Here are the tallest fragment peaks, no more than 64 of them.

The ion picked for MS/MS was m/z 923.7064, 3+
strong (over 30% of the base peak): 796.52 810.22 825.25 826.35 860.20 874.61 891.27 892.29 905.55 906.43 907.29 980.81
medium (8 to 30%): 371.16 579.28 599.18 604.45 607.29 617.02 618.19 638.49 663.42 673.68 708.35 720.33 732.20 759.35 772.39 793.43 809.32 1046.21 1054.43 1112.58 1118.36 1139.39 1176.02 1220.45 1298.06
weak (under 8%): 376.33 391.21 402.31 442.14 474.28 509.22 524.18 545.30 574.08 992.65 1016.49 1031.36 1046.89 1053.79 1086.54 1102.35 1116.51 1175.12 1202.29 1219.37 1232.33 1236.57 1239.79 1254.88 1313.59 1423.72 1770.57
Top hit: SSSASNEFVPNTSDNNNN[+0.9840]SNNHN[+0.9840]M[+15.9949]R, doubtful; else SSSASNEFVPNTSDNNNNSNN[+0.9840]HN[+0.9840]M[+15.9949]R, doubtful; else SSSASNEFVPNTSDNNN[+0.9840]NSNNHN[+0.9840]M[+15.9949]R, doubtful; else SSSASNEFVPNTSDNNNNSN[+0.9840]NHN[+0.9840]M[+15.9949]R, doubtful
Peak identities for the first candidate: y4 574.08 | y10++ 617.02 | b7 663.42 | y11++ 673.68 | b8-NH3 793.43 | b8 810.22 | y14++ 825.25 | b16++ 826.35 | b17-H2O++ 874.61 | b9-H2O 891.27 | b9-NH3 892.29 | y17++ 980.81 | y18++ 1054.43 | b11-H2O 1102.35 | y9 1118.36 | y21++ 1219.37 | y10 1232.33 | y22++ 1254.88 | y23++ or b24++ 1298.06 | b14 1423.72

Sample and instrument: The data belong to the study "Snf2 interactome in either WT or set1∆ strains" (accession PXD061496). Species: Saccharomyces cerevisiae. Sample conditions: material: Snf2-GFP affinity purification; extract: GFP nanobody pull-down, in-gel trypsin digest. Cleaved with trypsin. Spectra were acquired on Orbitrap Fusion. MS2 resolution: low (0.5 m/z tolerance).